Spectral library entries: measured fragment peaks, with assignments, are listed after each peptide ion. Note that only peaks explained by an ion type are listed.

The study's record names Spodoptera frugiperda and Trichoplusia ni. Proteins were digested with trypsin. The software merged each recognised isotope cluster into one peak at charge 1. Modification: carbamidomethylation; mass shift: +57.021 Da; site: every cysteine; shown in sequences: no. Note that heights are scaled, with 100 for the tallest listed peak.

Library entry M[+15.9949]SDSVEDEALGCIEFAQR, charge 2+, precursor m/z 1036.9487
120.081 7 imm(F)
159.113 3 int. SV-CO
171.076 6 b2-CH4SO
175.119 28 y1
187.108 4 int. SV
203.067 3 int. SD
207.080 8 a2
217.064 7 b2-H2O
235.075 36 b2
245.077 4 int. ED
286.103 4 b3-CH4SO
286.150 5 y2-NH3
303.177 11 y2
332.091 8 b3-H2O
350.101 27 b3
373.135 4 b4-CH4SO
374.214 19 y3
409.136 4 a4
419.123 22 b4-H2O
437.133 19 b4
518.189 10 b5-H2O
521.284 31 y4
650.324 21 y5
665.242 3 b6
763.410 13 y6
923.441 16 y7
980.462 100 y8
1093.547 53 y9
1164.583 44 y10
1275.620 4 y11-H2O
1276.596 3 y11-NH3
1293.625 32 y11
1408.650 33 y12
1519.692 6 y13-H2O
1537.693 52 y13
1636.774 6 y14
1723.791 8 y15
1838.828 3 y16
P(correct): 0.99

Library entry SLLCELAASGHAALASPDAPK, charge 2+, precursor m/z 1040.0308
110.071 16 imm(H)
129.102 29 y1-H2O
130.086 9 y1-NH3
133.043 15 imm(C(cam))
147.113 26 y1
169.097 11 int. AP
173.128 33 a2
201.123 54 b2
213.087 10 int. PD
226.154 22 y2-H2O
244.165 100 y2
274.122 17 int. LC
284.124 10 int. PDA
290.080 35 int. CE
296.195 10 b3-H2O
314.207 22 b3
315.203 48 y3
403.164 45 int. LCE
509.276 10 y5-H2O
516.250 9 int. LLCE
527.282 59 y5
575.285 8 a5
585.269 20 b5-H2O
603.280 16 b5
614.315 36 y6
685.351 26 y7
698.353 9 b6-H2O
716.361 8 b6
798.438 19 y8
869.473 23 y9
940.505 27 y10
1077.566 15 y11
1134.589 31 y12
1139.546 11 b11
1210.588 15 b12
1221.619 44 y13
1281.622 16 b13
1292.658 44 y14
1363.695 48 y15
1394.705 9 b14
1465.741 10 b15
1476.777 18 y16
P(correct): 0.99

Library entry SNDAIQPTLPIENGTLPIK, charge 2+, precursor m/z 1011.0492
129.102 14 y1-H2O
130.086 9 y1-NH3
147.113 19 y1
157.133 9 int. AI-CO
183.149 18 int. LP-CO
185.128 12 int. AI
187.072 9 int. DA
202.082 24 b2
211.144 10 int. LP
230.078 9 int. ND
242.150 13 int. IQ
272.161 9 int. GTL
273.120 10 int. NGT
300.082 9 b3-NH3
300.155 11 int. DAI
317.109 96 b3
340.187 15 int. PIE
357.249 36 y3
360.152 17 a4
370.136 15 b4-H2O
371.119 31 b4-NH3
388.147 99 b4
470.333 8 y4
483.217 11 b5-H2O
484.202 8 b5-NH3
611.279 12 b6-H2O
742.445 12 y7
1081.628 71 y10
1194.712 8 y11
1374.802 11 y13-H2O
1392.811 100 y13
1502.859 12 y14-H2O
1503.842 29 y14-NH3
P(correct): 0.99

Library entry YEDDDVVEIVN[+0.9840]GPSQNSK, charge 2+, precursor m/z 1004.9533
129.102 6 y1-H2O
136.076 33 imm(Y)
147.113 5 y1
229.119 7 int. VE
231.061 5 int. DD
234.145 5 y2
265.119 25 a2
293.113 27 b2
313.151 4 int. PSQ
330.130 11 int. DDV
342.203 4 int. VEI
346.088 19 int. DDD
348.189 15 y3
408.141 11 b3
445.157 13 int. DDDV
459.222 5 y4-NH3
475.131 10 int. EDDD
476.247 6 y4
523.167 10 b4
563.279 4 y5
620.183 10 b5-H2O
638.192 18 b5
643.303 4 y6-NH3
660.332 25 y6
699.347 4 y7-H2O
700.333 8 y7-NH3
709.269 7 a6
717.353 100 y7
719.250 4 b6-H2O
737.262 10 b6
814.368 7 y8-H2O
815.357 13 y8-NH3
832.380 73 y8
913.437 4 y9-H2O
914.428 4 y9-NH3
931.448 37 y9
1044.531 10 y10
1155.565 7 y11-H2O
1173.575 17 y11
1272.643 15 y12
P(correct): 0.99